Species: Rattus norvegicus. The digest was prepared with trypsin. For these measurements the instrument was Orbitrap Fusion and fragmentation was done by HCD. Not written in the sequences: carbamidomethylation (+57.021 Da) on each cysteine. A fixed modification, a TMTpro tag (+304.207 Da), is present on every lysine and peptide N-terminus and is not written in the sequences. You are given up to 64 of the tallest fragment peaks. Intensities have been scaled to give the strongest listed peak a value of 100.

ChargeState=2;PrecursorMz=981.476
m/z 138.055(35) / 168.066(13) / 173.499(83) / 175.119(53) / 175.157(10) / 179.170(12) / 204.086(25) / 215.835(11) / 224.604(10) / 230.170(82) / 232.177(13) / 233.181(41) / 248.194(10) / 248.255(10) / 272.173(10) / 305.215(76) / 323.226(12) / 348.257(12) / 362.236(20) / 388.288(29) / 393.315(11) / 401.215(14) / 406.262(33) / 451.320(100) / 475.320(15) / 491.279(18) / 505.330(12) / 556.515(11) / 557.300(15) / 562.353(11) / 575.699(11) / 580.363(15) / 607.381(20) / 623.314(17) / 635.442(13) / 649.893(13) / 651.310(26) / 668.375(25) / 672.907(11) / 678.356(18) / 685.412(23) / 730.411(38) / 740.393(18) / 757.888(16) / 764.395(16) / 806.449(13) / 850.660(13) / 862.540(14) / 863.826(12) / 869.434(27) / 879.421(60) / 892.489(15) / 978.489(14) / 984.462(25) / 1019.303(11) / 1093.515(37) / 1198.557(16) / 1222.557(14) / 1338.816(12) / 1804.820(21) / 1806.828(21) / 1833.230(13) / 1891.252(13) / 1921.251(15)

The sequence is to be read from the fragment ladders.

The precursor appears at m/z 981.476 with charge 2+; its neutral mass is 1960.937 Da.

y series from the C-terminal end, starting value H2O + H+ (19.018):
y1 451.320: +432.302 = K(+304.21)
y2 580.363: +129.043 = E
y3 740.393: +160.030 = C(+57.02)
y4 869.434: +129.041 = E
y5 984.462: +115.028 = D
y7 1198.557: +214.095 = a gap (could be D + V, in either order)
MH+ - last y ion: 763.39 = an open gap

With a proton (1.007) as the starting point, the b ladder from the N-terminus reads:
b1 362.236: +361.229 = G with the terminal +304.21
b2 491.279: +129.043 = E
b3 651.310: +160.031 = C(+57.02)
b4 764.395: +113.085 = L/I
b5 879.421: +115.026 = D
b6 978.489: +99.068 = V
b7 1093.515: +115.026 = D
b8 1222.557: +129.042 = E
What remains between the final b ion and the whole peptide (MH+, less water)? 721.38 = an open gap

The matched peptide reads GECIDVDECEK and has a calculated mass of 1960.937 Da. Telling L from I takes more than these masses.

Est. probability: 99%
Identified fragments: whole tag = 305.215, b1 = 362.236, y1 = 451.320, b2 = 491.279, y2-H2O = 562.353, y2 = 580.363, a3 = 623.314, b3 = 651.310, y3 = 740.393, b4 = 764.395, y4 = 869.434, b5 = 879.421, b6 = 978.489, y5 = 984.462, b7 = 1093.515, y7 = 1198.557, b8 = 1222.557